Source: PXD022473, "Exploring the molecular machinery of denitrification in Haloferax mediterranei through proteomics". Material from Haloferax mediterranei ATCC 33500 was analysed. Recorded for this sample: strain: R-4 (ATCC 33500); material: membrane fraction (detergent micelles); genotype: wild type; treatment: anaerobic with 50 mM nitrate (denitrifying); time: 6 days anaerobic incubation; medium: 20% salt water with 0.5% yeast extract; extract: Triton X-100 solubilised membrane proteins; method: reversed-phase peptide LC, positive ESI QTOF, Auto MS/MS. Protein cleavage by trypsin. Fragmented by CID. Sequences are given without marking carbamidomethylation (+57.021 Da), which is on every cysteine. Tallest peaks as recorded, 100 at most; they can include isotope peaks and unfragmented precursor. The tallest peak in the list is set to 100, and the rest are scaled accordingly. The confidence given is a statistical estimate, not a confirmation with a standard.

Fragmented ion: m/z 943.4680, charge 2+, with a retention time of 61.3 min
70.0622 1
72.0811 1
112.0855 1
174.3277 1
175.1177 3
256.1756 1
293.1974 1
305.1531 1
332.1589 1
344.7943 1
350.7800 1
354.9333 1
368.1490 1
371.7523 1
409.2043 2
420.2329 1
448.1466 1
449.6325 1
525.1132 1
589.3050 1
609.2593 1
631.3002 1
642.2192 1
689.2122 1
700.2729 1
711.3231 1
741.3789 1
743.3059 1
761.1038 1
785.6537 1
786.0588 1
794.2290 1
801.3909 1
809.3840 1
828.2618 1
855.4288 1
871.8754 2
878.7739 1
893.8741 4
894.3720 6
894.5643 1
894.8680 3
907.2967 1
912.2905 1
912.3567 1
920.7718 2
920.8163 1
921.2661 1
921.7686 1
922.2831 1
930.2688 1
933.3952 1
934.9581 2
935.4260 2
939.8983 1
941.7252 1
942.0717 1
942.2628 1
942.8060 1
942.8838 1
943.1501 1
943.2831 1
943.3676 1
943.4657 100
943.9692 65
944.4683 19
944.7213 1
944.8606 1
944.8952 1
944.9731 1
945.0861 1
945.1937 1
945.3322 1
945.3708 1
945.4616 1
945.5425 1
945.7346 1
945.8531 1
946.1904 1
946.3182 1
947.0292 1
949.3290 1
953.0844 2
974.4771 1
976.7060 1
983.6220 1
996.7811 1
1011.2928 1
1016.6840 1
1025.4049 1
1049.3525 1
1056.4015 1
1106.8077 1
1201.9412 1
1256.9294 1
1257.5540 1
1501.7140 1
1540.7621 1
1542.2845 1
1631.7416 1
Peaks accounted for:
- y1, 175.1177
- y5, 589.3050
- y13, 1501.7140
- b2, 256.1756
- b6, 741.3789
- b7, 855.4288
- y11-NH3, 1257.5540
- precursor-NH3++, 934.9581
- precursor++, 943.4657
- Imm-V, 72.0811
- Imm-R-NH3, 112.0855
- precursor++ iso1, 943.9692
- precursor++ iso2, 944.4683
Peptide: VREQVENELAELEGDR
Probability correct: 90%
Alternatives: n/a
Modifications: none
Formula: C77H128N24O31
Intensity explained: 71%
Cleavages seen: 6 of 15
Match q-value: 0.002
Protein: A-type ATP synthase subunit E (atpE, I3R1C8)
Organism: Haloferax mediterranei
Neutral mass: 1884.921 Da